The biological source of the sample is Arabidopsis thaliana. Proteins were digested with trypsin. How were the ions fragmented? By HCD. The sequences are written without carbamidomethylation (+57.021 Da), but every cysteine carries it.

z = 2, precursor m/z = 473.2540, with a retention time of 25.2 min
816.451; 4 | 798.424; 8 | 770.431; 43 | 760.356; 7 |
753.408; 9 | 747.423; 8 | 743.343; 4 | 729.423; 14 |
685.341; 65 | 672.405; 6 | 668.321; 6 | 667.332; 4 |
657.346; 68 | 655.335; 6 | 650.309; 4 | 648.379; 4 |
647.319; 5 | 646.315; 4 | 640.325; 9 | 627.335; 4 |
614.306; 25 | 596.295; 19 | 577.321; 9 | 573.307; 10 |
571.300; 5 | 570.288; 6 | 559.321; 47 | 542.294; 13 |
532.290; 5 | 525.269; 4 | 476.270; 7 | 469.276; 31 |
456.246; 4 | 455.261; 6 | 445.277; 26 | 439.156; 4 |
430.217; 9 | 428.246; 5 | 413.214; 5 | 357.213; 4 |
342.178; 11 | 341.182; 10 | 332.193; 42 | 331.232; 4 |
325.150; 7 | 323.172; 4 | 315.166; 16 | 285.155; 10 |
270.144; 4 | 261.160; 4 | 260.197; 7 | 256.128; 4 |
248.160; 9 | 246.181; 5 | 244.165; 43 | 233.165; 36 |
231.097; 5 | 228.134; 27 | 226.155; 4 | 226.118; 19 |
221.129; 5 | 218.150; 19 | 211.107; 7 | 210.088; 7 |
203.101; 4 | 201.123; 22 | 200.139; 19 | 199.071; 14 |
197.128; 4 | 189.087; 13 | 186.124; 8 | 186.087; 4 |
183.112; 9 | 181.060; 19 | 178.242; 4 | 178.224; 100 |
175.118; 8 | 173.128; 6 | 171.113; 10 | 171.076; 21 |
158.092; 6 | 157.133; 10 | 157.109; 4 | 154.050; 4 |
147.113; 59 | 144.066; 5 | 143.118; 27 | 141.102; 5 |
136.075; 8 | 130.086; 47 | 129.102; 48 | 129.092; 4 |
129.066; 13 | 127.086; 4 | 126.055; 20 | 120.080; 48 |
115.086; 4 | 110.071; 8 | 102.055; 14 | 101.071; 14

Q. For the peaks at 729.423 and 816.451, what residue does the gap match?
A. Subtraction gives 87.028, which matches the residue mass of serine (S) (87.032).

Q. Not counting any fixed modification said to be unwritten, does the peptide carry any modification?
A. No modifications to list.

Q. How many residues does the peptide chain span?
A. 9 residues.

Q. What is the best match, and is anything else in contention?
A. ESGLNINAK
Confidence: 99%
Lower-ranked matches: n/a

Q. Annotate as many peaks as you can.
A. a(1) 102.06; y(1)-H2O 129.10; y(1)-NH3 130.09; y(1) 147.11; a(2) 189.09; b(2)-H2O 199.07; y(2)-H2O 200.14; y(2)-NH3 201.12; y(2) 218.15; internal-GLN 285.16; y(3)-NH3 315.17; y(3) 332.19; internal-NIN 342.18; internal-NINA 413.21; y(4)-NH3 428.25; y(4) 445.28; internal-LNIN 455.26; y(5)-NH3 542.29; y(5) 559.32; b(6)-H2O 596.30; b(6) 614.31; y(6) 672.41; y(7) 729.42; y(8) 816.45